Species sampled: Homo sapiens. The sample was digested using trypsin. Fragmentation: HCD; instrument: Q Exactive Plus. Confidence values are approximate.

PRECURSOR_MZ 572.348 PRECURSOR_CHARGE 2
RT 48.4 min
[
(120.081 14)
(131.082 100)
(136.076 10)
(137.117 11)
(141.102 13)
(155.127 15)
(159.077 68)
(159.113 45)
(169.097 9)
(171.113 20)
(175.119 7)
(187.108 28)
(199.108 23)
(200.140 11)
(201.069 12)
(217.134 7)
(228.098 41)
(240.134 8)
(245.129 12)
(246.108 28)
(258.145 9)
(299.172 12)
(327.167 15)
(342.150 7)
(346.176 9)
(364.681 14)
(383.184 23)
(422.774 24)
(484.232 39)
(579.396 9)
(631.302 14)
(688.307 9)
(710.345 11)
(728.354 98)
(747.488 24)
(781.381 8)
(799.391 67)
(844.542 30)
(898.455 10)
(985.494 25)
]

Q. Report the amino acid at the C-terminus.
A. Lysine [K].

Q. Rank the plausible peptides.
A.
#1 TPTPPAPTLLK[Label:13C(6)15N(2)] - high

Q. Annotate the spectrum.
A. 137.117 (y1-H2O), 155.127 (y1), 171.113 (a2), 199.108 (b2), 422.774 (y8++), 579.396 (y5), 747.488 (y7), 844.542 (y8)

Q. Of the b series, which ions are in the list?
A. b2.

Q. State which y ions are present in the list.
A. y1, y5, y7 and y8.

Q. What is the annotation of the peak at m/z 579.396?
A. m/z 579.396: y5, the last 5 residues (PTLLK), charge 1+.

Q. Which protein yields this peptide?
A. Nuclear receptor coactivator 6 (NCOA6, Q14686), residues 1878 to 1888.